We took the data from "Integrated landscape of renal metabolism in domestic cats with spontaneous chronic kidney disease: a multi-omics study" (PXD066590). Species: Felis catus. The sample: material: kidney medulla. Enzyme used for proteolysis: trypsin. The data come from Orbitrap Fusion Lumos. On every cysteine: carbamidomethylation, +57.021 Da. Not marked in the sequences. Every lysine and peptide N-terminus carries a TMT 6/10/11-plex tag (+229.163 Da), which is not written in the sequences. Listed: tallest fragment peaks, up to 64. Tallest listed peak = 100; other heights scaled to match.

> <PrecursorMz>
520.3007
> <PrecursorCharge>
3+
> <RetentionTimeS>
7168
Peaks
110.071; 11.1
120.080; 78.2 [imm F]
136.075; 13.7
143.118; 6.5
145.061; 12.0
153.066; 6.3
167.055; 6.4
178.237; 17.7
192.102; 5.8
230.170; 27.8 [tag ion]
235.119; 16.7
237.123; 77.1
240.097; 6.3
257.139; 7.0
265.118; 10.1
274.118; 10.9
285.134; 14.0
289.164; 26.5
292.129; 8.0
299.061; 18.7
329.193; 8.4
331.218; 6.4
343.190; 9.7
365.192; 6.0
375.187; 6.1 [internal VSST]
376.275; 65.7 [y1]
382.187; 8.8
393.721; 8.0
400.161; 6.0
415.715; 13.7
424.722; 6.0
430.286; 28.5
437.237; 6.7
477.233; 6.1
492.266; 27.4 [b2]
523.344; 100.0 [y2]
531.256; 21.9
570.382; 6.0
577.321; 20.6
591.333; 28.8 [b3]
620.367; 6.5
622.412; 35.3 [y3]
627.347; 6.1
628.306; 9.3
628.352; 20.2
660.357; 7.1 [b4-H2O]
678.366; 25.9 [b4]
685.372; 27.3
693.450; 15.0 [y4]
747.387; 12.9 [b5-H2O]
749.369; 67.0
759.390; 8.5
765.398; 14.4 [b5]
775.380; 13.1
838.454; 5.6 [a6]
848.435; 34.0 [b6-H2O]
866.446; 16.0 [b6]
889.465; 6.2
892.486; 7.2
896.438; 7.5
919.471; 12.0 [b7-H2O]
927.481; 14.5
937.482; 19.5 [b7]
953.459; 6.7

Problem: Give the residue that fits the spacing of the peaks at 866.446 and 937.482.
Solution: The two peaks differ by 71.036; this matches alanine (A), residue mass 71.037.

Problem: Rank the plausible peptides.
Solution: FDVSSTAVFK - confident